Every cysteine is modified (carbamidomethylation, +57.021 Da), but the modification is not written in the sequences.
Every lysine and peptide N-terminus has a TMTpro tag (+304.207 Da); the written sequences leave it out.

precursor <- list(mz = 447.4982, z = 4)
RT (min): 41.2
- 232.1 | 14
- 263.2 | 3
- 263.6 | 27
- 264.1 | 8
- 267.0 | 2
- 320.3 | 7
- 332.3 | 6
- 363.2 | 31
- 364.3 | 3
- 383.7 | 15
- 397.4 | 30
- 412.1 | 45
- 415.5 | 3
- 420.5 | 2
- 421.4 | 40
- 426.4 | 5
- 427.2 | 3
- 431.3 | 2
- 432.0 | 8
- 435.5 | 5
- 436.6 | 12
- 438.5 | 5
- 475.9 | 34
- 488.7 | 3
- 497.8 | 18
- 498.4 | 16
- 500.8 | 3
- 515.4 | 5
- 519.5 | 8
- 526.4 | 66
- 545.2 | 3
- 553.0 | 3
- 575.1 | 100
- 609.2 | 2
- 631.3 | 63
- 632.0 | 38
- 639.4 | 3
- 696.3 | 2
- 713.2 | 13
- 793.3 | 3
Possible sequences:
1) RPHTPTPGIYMGR, 99%
Chemical formula: C73[13C]7H128N22[15N]2O20S
Protein: Transformer-2 protein homolog beta (Tra2b, P62996)
Taxon: Mus musculus
Observed mass: 1785.964 Da
Fragment annotation: y2 = 232.1 | y4++ = 263.6 | y5++ = 320.3 | y3 = 363.2 | y3 isotope = 364.3 | b8+++ = 383.7 | y7++ = 397.4 | b9+++ = 421.4 | b10+++ = 475.9 | b6++ = 497.8 | b11+++ = 519.5 | y4 = 526.4 | b8++ = 575.1 | b9++ = 631.3 | y5 = 639.4 | y6 = 696.3 | b10++ = 713.2 | y7 = 793.3

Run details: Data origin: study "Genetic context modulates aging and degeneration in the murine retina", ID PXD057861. The sample was taken from Mus musculus. Experimental condition: material: retina; mixed conditions: nine mouse strains at 4, 12 and 18 months, both sexes, plus pooled carrier channel. Proteins were digested with trypsin. Note that the data were acquired on Orbitrap Eclipse with CID fragmentation. Fragment tolerance: 0.5 m/z.